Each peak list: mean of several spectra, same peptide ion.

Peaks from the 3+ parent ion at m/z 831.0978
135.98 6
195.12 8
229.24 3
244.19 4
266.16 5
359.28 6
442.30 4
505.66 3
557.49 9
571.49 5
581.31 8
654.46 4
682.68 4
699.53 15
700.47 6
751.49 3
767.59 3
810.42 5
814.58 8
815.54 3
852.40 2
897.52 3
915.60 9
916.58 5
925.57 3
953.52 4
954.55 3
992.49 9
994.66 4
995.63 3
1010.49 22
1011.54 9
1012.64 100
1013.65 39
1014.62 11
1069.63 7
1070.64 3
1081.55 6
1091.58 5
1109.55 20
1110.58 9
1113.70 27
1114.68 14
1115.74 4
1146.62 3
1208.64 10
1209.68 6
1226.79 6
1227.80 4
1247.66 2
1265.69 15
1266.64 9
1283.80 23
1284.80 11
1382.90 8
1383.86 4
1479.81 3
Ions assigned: 195.12 (b2), 229.24 (y2-NH3), 266.16 (b3), 359.28 (y3), 557.49 (y10^2+), 571.49 (y5), 581.31 (b6), 699.53 (y6), 700.47 (y6 13C), 814.58 (y7), 815.54 (y7 13C), 915.60 (y8), 916.58 (y8 13C), 953.52 (b10), 954.55 (b10 13C), 992.49 (b11-H2O), 994.66 (y9-H2O), 1010.49 (b11), 1011.54 (b11 13C), 1012.64 (y9), 1013.65 (y9 13C), 1091.58 (b12-H2O), 1109.55 (b12), 1110.58 (b12 13C), 1113.70 (y10), 1114.68 (y10 13C), 1208.64 (b13), 1209.68 (b13 13C), 1226.79 (y11), 1227.80 (y11 13C), 1247.66 (b14-H2O), 1265.69 (b14), 1266.64 (b14 13C), 1283.80 (y12), 1284.80 (y12 13C), 1382.90 (y13), 1383.86 (y13 13C), 1479.81 (b16)
Putative IDs:
- GHAEGELDGSGVVGLTPTDQVLLAR: 99%
Backbone bonds with an ion: 15 of 24 | Order taken from the database: G1-H2, E4-E6, L7-S10, V21-L22, L23-R25

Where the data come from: Derived from Zea mays. Note that fragmentation was by HCD. Expect fragment mass errors of up to 0.5 m/z.